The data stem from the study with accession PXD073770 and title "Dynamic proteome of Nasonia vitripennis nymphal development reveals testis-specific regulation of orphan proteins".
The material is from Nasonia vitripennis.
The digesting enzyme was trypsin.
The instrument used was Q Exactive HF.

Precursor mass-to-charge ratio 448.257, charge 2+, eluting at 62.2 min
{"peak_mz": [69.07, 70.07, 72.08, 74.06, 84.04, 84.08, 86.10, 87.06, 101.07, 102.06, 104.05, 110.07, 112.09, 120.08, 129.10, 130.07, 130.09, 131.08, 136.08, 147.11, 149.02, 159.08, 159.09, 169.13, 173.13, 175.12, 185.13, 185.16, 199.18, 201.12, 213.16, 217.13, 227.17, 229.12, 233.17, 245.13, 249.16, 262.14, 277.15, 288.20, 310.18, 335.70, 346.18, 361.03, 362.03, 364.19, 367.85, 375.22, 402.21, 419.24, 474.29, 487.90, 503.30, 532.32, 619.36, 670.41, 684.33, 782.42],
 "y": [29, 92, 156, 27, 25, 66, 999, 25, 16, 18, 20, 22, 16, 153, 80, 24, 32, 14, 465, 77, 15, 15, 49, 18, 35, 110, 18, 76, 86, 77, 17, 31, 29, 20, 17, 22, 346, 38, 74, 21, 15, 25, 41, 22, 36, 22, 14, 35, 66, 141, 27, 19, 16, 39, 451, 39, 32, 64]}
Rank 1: IYSLPFR
ID confidence: 0.99
Chemical formula: C44H66N10O10; Matched intensity: 71%; Species: Nasonia vitripennis; Order taken from the database: P5-F6
Assigned peaks:
70.07: P immonium
86.10: L/I immonium
112.09: R-NH3 immonium
120.08: F immonium
136.08: Y immonium
173.13: internal SL-CO
175.12: y(1)+
201.12: internal SL
217.13: internal PF-CO
245.13: internal PF
249.16: a(2)+
277.15: b(2)+
346.18: b(3)-H2O+
364.19: b(3)+
402.21: y(3)-NH3+
419.24: y(3)+
532.32: y(4)+
619.36: y(5)+
782.42: y(6)+